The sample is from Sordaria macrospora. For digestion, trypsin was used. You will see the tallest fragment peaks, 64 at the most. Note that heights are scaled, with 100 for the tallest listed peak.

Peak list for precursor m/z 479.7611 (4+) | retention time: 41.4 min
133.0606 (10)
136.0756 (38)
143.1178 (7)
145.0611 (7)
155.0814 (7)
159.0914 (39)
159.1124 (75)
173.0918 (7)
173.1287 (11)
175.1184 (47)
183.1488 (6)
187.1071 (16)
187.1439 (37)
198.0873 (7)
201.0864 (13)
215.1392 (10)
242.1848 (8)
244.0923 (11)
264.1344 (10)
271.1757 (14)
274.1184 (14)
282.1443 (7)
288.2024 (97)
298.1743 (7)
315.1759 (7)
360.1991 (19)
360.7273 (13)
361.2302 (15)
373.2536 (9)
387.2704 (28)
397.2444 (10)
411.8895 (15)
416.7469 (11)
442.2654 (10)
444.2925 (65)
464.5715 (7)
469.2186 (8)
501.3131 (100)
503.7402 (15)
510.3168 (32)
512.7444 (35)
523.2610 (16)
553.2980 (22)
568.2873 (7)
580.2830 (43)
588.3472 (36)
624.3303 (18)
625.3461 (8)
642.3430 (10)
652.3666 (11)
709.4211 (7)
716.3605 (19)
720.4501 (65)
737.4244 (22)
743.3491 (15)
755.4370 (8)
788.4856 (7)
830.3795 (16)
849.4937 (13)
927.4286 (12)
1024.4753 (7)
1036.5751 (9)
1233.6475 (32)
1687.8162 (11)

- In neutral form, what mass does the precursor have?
  That works out to 1915.015 Da: (m/z − 1.00728) × 4.

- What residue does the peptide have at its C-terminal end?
  Arginine, symbol R.

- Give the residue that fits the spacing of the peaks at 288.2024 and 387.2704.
  The difference is 99.0680, which corresponds to valine (V), residue mass 99.0684.

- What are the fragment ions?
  [(175.12, "y1"), (288.20, "y2"), (387.27, "y3"), (444.29, "y4"), (501.31, "y5"), (588.35, "y6"), (201.09, "b2"), (442.27, "b4"), (642.34, "b6"), (271.18, "y2-NH3"), (553.30, "b5-H2O"), (624.33, "b6-H2O"), (737.42, "b7-H2O"), (173.09, "a2"), (145.06, "internal GS"), (242.18, "internal LK"), (159.09, "immonium W")]

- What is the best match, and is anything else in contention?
  EALKEAIKWDGSSGGVIR
Match confidence: secure
Other possibilities: none
Probable second peptide in the scan: TLTVPPSYGYGQR [z=3] - b2 215.14, y3 360.20, y4 523.26, y5 580.28, y6 743.35, y7 830.38, y8 927.43, y9 1024.48